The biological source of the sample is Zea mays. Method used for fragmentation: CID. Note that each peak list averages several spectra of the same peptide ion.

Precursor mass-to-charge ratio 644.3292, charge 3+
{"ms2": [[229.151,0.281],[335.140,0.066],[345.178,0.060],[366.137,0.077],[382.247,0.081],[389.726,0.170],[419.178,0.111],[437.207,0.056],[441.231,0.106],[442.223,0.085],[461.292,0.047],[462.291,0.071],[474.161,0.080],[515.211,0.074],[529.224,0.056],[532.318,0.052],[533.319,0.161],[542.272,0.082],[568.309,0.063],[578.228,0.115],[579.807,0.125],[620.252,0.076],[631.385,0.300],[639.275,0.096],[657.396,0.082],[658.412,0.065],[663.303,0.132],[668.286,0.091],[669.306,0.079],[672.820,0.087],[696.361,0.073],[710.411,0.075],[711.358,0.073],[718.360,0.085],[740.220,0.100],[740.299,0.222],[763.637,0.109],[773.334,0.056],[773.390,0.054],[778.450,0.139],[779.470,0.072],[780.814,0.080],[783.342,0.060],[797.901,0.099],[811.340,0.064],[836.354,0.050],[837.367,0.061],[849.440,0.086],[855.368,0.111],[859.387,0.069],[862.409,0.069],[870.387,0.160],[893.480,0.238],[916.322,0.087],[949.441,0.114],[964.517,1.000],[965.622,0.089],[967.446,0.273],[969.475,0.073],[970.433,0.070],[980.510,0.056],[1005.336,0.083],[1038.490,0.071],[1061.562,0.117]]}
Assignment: HLPLAVFDAPPAC[Carbamidomethyl]TPDPL
Est. probability: 99%
PTMs: carbamidomethylation on C13 | Bonds covered: 11 of 17 | Residues whose order the peaks leave open: H1-L4, A12-C13, P15-D16, P17-L18
Interpreted peaks: y_2 = 229.15; y_4 = 441.23; y_5 = 542.27; y_7 = 773.33; y_8 = 870.39; y_9 = 967.45; y_10 = 1038.49; b_4 = 461.29; b_5 = 532.32; b_6 = 631.39; b_7 = 778.45; b_7++ = 389.73; b_8 = 893.48; b_9 = 964.52; b_10 = 1061.56; b_11++ = 579.81; y_9-H2O = 949.44; C[Carbamidomethyl]TPD internal = 474.16